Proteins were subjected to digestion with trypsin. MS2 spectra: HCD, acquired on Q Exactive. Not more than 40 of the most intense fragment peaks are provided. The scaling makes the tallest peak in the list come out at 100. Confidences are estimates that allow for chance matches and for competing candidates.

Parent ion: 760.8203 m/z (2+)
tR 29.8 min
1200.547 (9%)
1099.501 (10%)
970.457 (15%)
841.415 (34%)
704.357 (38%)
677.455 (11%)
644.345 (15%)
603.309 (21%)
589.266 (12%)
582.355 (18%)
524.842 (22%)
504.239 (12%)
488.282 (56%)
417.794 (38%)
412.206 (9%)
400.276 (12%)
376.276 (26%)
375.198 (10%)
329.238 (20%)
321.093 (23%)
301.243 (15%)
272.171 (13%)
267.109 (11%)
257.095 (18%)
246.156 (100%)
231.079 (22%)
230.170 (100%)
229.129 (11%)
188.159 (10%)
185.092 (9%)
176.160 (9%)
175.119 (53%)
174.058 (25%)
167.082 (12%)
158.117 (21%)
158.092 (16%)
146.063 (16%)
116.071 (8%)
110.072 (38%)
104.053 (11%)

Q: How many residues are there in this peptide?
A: 12 amino acid residues.

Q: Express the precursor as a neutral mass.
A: That works out to 1519.626 Da: (m/z − 1.00728) × 2.

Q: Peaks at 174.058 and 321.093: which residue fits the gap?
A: The difference is 147.035, which corresponds to methionine (M) with oxidation, residue mass 147.035.

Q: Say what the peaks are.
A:
y1+ +R	175.119
y2+ +A	246.156
y3+ +E	375.198
y4+ +L	488.282
y5+ +D	603.309
y6+ +T	704.357
y7+ +H	841.415
y8+ +E	970.457
y9+ +E	1099.501
y10+ +T	1200.547
b1+ +[Acetyl]-M	174.058
b2+ +M[Oxidation]	321.093
y1-NH3+	158.092
y2-NH3+	229.129
y7-H2O++	412.206
b2-CH4SO+	257.095
a1+	146.063
EH internal	267.109
Imm-M	104.053
Imm-H	110.072

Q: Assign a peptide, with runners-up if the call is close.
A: [Acetyl]-MM[Oxidation]TEEHTDLEAR (confidence 85%); else [Acetyl]-M[Oxidation]MTEEHTDLEAR (confidence 15%)
Localization is not certain.

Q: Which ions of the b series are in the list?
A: b1 and b2.

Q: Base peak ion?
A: At m/z 246.156 the ion is y2+, which denotes the last 2 residues (AR), charge 1+.

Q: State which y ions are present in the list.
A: y1, y2, y3, y4, y5, y6, y7, y8, y9 and y10.

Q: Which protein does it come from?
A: Caveolin-3 (Cav3, P51637), residues 1 to 12.